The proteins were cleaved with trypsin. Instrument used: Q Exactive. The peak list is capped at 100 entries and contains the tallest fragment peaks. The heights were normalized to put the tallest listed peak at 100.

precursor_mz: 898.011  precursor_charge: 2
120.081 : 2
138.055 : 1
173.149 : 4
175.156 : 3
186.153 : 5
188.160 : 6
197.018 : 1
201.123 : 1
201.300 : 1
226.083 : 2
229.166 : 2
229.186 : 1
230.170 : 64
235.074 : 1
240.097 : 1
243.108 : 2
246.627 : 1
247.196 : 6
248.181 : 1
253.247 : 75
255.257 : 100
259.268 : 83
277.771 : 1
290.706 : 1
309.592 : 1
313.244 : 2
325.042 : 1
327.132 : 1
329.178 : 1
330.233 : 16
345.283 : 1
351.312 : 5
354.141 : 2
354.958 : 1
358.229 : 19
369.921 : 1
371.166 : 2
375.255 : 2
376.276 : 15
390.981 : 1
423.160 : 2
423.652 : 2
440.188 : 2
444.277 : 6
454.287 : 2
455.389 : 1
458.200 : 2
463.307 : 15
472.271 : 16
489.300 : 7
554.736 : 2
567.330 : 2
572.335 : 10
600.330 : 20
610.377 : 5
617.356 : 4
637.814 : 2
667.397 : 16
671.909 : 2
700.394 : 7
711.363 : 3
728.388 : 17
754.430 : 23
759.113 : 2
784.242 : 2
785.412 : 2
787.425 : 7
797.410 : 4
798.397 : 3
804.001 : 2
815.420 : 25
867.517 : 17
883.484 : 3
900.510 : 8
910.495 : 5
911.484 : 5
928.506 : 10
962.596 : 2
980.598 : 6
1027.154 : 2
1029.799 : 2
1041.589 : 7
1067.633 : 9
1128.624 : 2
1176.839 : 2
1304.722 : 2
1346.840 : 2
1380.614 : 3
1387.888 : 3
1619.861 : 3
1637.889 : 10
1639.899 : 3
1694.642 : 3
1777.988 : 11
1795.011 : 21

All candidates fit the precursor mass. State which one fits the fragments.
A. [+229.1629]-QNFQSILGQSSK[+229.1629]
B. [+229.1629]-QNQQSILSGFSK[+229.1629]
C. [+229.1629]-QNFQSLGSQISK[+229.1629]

It's B: [+229.1629]-QNQQSILSGFSK[+229.1629].

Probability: 0.99
Assigned peaks: 230.170 [tag ion]; 815.420 [b5]; 754.430 [y5]; 1795.011 [precursor]; 600.330 [b3]; 358.229 [b1]; 728.388 [b4]; 867.517 [y6]; 472.271 [b2]; 667.397 [y4]; 330.233 [a1]; 376.276 [y1]; 463.307 [y2]; 928.506 [b6]; 572.335 [a3]; 1067.633 [y8]; 900.510 [a6]; 1041.589 [b7]; 787.425 [a5]; 700.394 [a4]; 444.277 [a2]; 980.598 [y7]; 610.377 [y3]; 910.495 [b6-H2O]; 911.484 [b6-NH3]; 797.410 [b5-H2O]; 798.397 [b5-NH3]; 711.363 [b4-NH3]; 1128.624 [b8]; 458.200 [internal NQQS]; 962.596 [y7-H2O]; 371.166 [internal NQQ]; 120.081 [Imm-F]